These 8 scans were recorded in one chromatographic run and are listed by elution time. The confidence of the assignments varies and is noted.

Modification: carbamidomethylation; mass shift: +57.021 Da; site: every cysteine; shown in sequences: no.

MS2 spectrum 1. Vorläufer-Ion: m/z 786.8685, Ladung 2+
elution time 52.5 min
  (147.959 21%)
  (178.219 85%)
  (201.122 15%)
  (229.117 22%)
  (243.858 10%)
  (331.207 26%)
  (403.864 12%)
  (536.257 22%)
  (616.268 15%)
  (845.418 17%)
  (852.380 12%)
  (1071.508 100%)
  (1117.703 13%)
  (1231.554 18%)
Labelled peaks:
| m/z | ion |
|---|---|
| 201.122 | a2 |
| 229.117 | b2 |
| 331.207 | y3 |
| 536.257 | y10++ |
| 616.268 | y11++ |
| 845.418 | y8 |
| 1071.508 | y10 |
| 1231.554 | y11 |
Candidate sequences: {"EVLCPESQSPN(+0.98)GVR": "probable"}

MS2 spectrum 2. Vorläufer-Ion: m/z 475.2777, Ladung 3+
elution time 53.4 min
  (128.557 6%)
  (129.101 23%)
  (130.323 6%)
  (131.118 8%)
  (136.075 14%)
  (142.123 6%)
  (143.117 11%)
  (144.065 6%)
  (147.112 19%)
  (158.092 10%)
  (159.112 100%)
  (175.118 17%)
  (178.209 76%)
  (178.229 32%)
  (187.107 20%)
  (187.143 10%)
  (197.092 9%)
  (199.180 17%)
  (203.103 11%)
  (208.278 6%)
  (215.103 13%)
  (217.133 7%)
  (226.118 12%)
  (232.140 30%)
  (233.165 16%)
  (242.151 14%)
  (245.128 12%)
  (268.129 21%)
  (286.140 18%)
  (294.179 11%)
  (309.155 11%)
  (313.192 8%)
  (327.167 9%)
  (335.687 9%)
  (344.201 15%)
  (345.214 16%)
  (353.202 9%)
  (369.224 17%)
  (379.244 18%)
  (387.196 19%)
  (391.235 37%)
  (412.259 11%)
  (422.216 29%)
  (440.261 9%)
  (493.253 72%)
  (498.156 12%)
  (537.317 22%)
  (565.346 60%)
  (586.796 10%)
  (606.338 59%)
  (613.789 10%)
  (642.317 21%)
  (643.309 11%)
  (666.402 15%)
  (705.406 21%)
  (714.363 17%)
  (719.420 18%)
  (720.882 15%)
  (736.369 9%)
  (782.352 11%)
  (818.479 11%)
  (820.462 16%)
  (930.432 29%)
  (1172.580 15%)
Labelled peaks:
| m/z | ion |
|---|---|
| 158.092 | y1-NH3 |
| 175.118 | y1 |
| 242.151 | int(IAG) |
| 309.155 | int(PQT-H2O) |
| 327.167 | int(PQT) |
| 344.201 | b6-H2O++ |
| 353.202 | b6++ |
| 379.244 | b3 |
| 422.216 | y3 |
| 493.253 | y4 |
| 606.338 | y5 |
| 705.406 | b6 |
| 719.420 | y6 |
| 818.479 | b7 |
| 820.462 | y7 |
Candidate sequences: {"KIHPQTIIAGW(+3.99)R": "probable"}

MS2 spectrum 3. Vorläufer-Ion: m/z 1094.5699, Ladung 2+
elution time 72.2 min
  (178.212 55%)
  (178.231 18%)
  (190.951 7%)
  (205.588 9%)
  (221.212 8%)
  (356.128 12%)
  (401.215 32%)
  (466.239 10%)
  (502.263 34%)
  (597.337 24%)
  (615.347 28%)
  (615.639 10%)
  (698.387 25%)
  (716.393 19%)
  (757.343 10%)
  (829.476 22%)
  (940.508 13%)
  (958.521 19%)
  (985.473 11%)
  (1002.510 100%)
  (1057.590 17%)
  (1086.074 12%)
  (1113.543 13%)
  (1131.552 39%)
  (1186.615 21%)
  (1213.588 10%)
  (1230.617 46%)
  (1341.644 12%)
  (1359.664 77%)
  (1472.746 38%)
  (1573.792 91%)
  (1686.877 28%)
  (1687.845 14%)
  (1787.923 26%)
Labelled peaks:
| m/z | ion |
|---|---|
| 401.215 | b3 |
| 502.263 | b4 |
| 597.337 | b5-H2O |
| 615.347 | b5 |
| 698.387 | b6-H2O |
| 716.393 | b6 |
| 829.476 | b7 |
| 940.508 | b8-H2O |
| 958.521 | b8 |
| 1002.510 | y9 |
| 1057.590 | b9 |
| 1113.543 | y10-H2O |
| 1131.552 | y10 |
| 1213.588 | y11-NH3 |
| 1230.617 | y11 |
| 1341.644 | y12-H2O |
| 1359.664 | y12 |
| 1472.746 | y13 |
| 1573.792 | y14 |
| 1686.877 | y15 |
| 1787.923 | y16 |
Candidate sequences: {"TGK(+114.04)TITLEVEPSDTIENVK": "probable"}

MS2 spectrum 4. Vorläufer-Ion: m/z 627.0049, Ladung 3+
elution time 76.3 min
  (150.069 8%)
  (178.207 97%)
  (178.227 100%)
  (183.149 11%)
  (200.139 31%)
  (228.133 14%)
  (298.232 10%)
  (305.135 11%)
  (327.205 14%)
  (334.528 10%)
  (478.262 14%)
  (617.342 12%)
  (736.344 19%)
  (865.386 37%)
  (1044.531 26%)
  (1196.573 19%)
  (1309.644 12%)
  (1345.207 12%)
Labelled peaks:
| m/z | ion |
|---|---|
| 200.139 | a2 |
| 228.133 | b2 |
| 327.205 | b3 |
| 478.262 | y4 |
| 736.344 | y6 |
| 865.386 | y7 |
| 1196.573 | y10 |
Candidate sequences: {"NIVK(+114.04)LFAIEEETTTR with an M+1 precursor": "confident"}

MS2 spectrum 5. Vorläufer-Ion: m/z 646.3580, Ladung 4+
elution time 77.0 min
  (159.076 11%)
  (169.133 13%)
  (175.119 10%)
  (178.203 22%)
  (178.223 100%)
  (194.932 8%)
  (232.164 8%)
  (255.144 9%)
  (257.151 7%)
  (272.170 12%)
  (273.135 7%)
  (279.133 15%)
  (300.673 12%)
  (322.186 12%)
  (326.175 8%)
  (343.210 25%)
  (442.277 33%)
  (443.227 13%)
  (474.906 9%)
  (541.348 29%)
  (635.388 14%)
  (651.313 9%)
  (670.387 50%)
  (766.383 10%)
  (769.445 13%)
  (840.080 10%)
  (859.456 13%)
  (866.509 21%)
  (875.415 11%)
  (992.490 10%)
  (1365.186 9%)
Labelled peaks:
| m/z | ion |
|---|---|
| 175.119 | y1 |
| 255.144 | y2-NH3 |
| 272.170 | y2 |
| 322.186 | b3 |
| 343.210 | y3 |
| 442.277 | y4 |
| 443.227 | int(K(+114.04)AE) |
| 541.348 | y5 |
| 635.388 | b6 |
| 670.387 | y6 |
| 769.445 | y7 |
| 866.509 | y8 |
Candidate sequences: {"LAHILSPWGAEVK(+114.04)AEPVEVVAPR": "probable"}

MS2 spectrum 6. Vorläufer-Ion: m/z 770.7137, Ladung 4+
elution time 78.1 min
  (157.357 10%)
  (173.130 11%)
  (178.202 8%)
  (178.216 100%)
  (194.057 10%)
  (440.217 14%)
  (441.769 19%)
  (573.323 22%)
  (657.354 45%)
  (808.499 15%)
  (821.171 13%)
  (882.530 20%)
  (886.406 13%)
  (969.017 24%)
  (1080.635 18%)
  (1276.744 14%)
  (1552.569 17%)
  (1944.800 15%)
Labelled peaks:
| m/z | ion |
|---|---|
| 441.769 | y8++ |
| 573.323 | y5 |
| 882.530 | y8 |
| 1276.744 | y12 |
Candidate sequences: {"IK(+114.04)GPNAVQLVKTTPLKPSPLPVIPDTIK with an M+1 precursor": "unlikely", "IKGPNAVQLVKTTPLK(+114.04)PSPLPVIPDTIK with an M+1 precursor": "unlikely", "IKGPNAVQLVK(+114.04)TTPLKPSPLPVIPDTIK with an M+1 precursor": "unlikely"}
Same sequence; the site is what is uncertain.

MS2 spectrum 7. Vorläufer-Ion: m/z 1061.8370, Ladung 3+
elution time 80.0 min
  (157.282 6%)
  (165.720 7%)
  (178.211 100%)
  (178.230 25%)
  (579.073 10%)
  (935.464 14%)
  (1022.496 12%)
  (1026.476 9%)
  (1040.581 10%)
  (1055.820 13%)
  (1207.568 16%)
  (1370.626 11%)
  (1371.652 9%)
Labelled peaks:
| m/z | ion |
|---|---|
| 935.464 | y9 |
| 1022.496 | y10 |
| 1055.820 | p-NH3+++ |
| 1207.568 | y12 |
| 1370.626 | y13 |
Candidate sequences: {"KVEPWK(+114.04)EQFFESYYGQSSGLSLEDSK with an M+1 precursor": "unlikely", "K(+114.04)VEPWKEQFFESYYGQSSGLSLEDSK with an M+1 precursor": "unlikely"}
Same sequence; the site is what is uncertain.

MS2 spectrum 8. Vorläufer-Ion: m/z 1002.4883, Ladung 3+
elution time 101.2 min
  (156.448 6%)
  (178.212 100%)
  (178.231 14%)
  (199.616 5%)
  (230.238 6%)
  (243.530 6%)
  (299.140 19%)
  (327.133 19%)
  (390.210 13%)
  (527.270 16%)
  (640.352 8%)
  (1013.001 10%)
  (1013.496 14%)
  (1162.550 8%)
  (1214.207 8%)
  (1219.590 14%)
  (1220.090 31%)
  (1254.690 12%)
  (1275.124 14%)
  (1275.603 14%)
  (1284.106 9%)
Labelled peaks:
| m/z | ion |
|---|---|
| 299.140 | a2 |
| 327.133 | b2 |
| 390.210 | y3 |
| 527.270 | y4 |
| 640.352 | y5 |
| 1013.001 | y17++ |
| 1013.496 | y17++ isotope |
| 1219.590 | y21++ |
| 1220.090 | y21++ isotope |
| 1254.690 | y11 |
| 1275.124 | y22-NH3++ |
Candidate sequences: {"YYIQN(+0.98)GIQSFMQNYSSIDVLLHQSR": "likely", "YYIQNGIQSFMQN(+0.98)YSSIDVLLHQSR": "unlikely"}
Same sequence; the site is what is uncertain.

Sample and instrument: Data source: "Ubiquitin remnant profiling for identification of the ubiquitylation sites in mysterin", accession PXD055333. This sample is of Homo sapiens origin. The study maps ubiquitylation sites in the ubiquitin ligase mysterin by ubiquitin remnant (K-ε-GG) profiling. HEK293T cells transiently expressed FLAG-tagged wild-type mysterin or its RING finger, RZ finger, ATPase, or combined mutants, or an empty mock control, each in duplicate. The sample: strain: HEK293T; material: cells; genotype: mysterin RING finger and ATPase mutant (H4014N/K2426A/K2775A) overexpression; extract: K-ε-GG ubiquitin remnant peptide enrichment. The digestion used trypsin. The instrument in this experiment was Orbitrap Fusion Lumos; ions were fragmented by HCD.